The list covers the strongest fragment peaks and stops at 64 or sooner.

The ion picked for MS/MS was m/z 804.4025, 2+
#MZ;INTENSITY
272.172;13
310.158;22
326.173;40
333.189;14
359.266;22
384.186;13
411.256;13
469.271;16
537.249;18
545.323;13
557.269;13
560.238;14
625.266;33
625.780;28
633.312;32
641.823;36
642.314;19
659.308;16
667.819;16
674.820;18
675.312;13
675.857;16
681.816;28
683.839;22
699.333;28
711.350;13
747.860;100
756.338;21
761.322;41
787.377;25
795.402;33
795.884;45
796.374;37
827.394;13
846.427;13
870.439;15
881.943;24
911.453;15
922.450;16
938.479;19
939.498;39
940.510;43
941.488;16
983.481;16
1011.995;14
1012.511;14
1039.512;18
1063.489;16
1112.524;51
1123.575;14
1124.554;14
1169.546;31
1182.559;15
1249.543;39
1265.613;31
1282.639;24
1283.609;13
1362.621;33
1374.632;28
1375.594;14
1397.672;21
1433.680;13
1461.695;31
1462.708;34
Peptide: LPDLGEGVMEGELVK with a sodium ion in place of a proton (+21.982 Da); the site is not settled, probability 90%
Annotated peaks: 326.17 = b3, 359.27 = y3, 545.32 = y5, 633.31 = y12-17^2+, 641.82 = y12^2+, 699.33 = y13^2+, 747.86 = y14^2+, 795.40 = precursor-18^2+, 795.88 = precursor-17^2+, 827.39 = y7, 983.48 = y9, 1063.49 = b10, 1112.52 = y10, 1169.55 = y11, 1249.54 = b12, 1265.61 = y12-17, 1282.64 = y12, 1362.62 = b13, 1397.67 = y13, 1461.70 = b14, 1462.71 = b14 isotope

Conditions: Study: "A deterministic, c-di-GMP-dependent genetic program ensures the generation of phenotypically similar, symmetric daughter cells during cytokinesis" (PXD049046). The sample originates from Myxococcus xanthus. Enzyme: trypsin. MS/MS on Orbitrap Exploris 480, fragmentation by HCD.